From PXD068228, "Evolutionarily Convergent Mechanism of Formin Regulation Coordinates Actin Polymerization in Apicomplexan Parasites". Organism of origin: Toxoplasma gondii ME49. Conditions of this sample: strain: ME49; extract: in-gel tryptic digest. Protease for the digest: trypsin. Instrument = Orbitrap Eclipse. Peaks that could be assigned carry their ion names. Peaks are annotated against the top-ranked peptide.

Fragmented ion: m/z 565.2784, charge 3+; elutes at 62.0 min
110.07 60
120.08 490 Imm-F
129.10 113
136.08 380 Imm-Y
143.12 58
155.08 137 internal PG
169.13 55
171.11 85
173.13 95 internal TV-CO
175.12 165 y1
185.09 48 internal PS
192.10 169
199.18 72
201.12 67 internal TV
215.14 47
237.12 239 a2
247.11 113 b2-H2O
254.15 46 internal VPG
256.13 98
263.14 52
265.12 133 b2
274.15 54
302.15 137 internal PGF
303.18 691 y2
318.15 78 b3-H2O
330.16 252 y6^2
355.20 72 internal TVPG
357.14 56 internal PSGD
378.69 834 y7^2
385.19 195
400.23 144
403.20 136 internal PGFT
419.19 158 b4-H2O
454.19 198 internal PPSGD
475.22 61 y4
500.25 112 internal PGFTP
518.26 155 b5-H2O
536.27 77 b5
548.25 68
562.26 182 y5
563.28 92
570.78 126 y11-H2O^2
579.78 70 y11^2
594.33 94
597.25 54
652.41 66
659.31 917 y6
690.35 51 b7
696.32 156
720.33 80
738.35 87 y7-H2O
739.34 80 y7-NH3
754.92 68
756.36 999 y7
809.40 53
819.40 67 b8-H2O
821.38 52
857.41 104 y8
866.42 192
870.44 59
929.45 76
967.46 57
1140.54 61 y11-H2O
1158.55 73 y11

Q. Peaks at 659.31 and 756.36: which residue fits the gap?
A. The step is 97.05; proline (P) has residue mass 97.05 and matches it.

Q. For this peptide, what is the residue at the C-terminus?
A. Arginine, R.

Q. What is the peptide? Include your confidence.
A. YTATVPGFTPPSGDQR
Chance of being right: 0.99